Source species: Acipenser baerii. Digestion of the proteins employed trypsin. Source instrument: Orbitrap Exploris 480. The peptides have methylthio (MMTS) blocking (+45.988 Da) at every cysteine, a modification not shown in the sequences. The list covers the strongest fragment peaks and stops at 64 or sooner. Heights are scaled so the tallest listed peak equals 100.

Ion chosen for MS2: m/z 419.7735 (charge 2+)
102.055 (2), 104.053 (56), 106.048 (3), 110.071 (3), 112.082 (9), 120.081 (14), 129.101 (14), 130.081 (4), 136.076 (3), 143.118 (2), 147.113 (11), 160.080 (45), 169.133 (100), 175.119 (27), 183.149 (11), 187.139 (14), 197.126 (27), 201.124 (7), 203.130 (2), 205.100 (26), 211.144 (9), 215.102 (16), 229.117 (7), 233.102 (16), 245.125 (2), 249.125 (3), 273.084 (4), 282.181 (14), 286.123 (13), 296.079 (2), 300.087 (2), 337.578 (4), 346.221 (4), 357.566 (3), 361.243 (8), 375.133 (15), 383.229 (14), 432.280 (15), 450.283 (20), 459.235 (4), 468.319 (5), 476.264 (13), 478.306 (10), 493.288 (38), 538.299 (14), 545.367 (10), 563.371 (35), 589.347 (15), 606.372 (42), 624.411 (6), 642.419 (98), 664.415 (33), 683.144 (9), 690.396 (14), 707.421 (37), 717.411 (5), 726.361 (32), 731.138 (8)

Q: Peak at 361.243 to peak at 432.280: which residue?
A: Between the peaks lies a gap of 71.037, matching alanine (A), for which the residue mass is 71.037.

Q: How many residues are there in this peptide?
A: 8 residues in total.

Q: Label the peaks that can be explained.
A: y1 +K at 147.113; y3 +TL at 361.243; y4 +A at 432.280; y5 +L at 545.367; y6 +P at 642.419; b2 +PV at 197.126; b5 +PLA at 478.306; y1-H2O at 129.101; y6-H2O at 624.411; a2 at 169.133; internal PLA at 282.181; internal PLAT at 383.229

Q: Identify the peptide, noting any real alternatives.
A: PVPLATLK 98%

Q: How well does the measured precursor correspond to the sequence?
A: The expected m/z is 419.7735, making the error +0.1 ppm.

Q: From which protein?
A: BZIP domain-containing protein (AOXY_G28670, A0AAD8CPS7, Acipenser oxyrinchus), residues 345 to 352 (shared; other genes: 1).

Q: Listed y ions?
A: y1, y3, y4, y5 and y6.